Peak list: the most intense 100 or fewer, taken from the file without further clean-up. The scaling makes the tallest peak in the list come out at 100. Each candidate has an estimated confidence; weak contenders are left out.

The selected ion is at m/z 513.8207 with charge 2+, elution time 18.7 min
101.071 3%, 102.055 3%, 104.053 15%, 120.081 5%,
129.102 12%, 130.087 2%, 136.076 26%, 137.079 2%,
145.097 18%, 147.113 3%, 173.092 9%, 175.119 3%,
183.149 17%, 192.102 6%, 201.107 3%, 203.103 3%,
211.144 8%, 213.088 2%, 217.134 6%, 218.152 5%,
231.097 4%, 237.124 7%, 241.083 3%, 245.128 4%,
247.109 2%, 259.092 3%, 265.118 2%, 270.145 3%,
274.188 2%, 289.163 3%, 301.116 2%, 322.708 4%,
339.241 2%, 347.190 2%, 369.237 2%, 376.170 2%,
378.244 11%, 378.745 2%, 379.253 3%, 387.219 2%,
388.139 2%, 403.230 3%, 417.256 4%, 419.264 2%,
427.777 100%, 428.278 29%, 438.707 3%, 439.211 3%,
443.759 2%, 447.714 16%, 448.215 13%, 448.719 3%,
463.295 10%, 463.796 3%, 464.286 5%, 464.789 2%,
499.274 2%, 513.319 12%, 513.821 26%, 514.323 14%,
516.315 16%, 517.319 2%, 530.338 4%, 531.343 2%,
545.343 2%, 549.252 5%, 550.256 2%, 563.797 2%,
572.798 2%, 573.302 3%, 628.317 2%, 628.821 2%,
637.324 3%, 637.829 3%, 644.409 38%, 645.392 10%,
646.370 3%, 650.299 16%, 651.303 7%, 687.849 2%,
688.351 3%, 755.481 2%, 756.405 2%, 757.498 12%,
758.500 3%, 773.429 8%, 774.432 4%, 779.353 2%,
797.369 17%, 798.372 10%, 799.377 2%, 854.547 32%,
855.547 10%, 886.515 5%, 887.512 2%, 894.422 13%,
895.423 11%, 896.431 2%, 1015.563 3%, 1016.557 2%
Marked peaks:
| m/z | ion |
|---|---|
| 274.188 | y2+ |
| 403.230 | y3+ |
| 516.315 | y4+ |
| 644.409 | y5+ |
| 322.708 | y5++ |
| 757.498 | y6+ |
| 379.253 | y6++ |
| 854.547 | y7+ |
| 427.777 | y7++ |
| 463.295 | y8++ |
| 173.092 | b2+ |
| 270.145 | b3+ |
| 419.264 | y7-NH3++ |
| 145.097 | a2+ |
| 513.821 | precursor++ |
| 183.149 | internal PI-CO |
| 211.144 | internal PI |
| 339.241 | internal PIK |
| 102.055 | imm. E |
| 428.278 | y7++ isotope |
| 463.796 | y8++ isotope |
| 514.323 | precursor++ isotope |
| 517.319 | y4+ isotope |
| 758.500 | y6+ isotope |
| 855.547 | y7+ isotope |
Likeliest peptide: TAPIKLERV
Estimated probability: 99%
Other possibilities: -
Molecular formula: C46H83N13O13; Error: +3.4 ppm; Intensity explained: 50%; Cleavages seen: 7 of 8; Protein match: Peptidylglycine monooxygenase (Celly_0451, F0R9G4); Species: Cellulophaga lytica; Observed mass: 1025.627 Da; Residues the ladder does not order: R8-V9
Looks chimeric with: MPFTSDEAK/2 at m/z 513.24, with y1+ 147.113, y2+ 218.152, y3+ 347.190, b3+ 376.170, y5+ 549.252, y6+ 650.299, y7+ 797.369, y8+ 894.422

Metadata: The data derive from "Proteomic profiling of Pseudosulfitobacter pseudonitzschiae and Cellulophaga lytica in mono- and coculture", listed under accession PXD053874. The study covers Cellulophaga lytica and Pseudosulfitobacter pseudonitzschiae. Cells harvested from RMAR agar plates, lysed in SDS/DTT buffer by sonication, digested using protein aggregation capture on microparticles; nano-LC (nLC1000) Orbitrap Exploris 480 data-dependent MS/MS, label-free quantification with MaxQuant. Conditions of this sample: material: cells from agar colonies; medium: RMAR agar (1.2% agar). Digested with trypsin. Fragmentation by HCD; spectra measured on Orbitrap Exploris 480.